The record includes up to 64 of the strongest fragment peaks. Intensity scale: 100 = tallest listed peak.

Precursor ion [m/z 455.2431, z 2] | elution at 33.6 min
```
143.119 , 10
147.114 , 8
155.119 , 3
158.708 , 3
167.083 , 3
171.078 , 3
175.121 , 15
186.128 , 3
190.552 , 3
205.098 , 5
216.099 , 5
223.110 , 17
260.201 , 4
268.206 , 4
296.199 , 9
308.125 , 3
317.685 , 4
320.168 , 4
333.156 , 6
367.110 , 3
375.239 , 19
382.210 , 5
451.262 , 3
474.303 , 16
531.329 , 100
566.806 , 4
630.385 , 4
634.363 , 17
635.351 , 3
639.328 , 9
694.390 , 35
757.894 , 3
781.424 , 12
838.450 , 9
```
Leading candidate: AGSYGVSIR
ID confidence: 0.99
Runners-up: -
Matched intensity: 62%; Cleavages seen: 7 of 8; Protein: Cingulin-like protein 1 (CGNL1, Q0VF96); Protein's organism: Homo sapiens; Order not shown by the fragments: S7-I8
Ion assignments: 175.121 [y1] | 375.239 [y3] | 474.303 [y4] | 531.329 [y5] | 694.390 [y6] | 781.424 [y7] | 838.450 [y8] | 216.099 [b3] | 382.210 [y7-18(2+)] | 308.125 [internal GSY]

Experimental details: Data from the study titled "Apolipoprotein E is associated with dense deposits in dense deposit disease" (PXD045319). Species sampled: Homo sapiens. Sample details: material: laser-microdissected glomeruli (FFPE kidney biopsy); clinical group: C3 glomerulonephritis. The protease here was trypsin.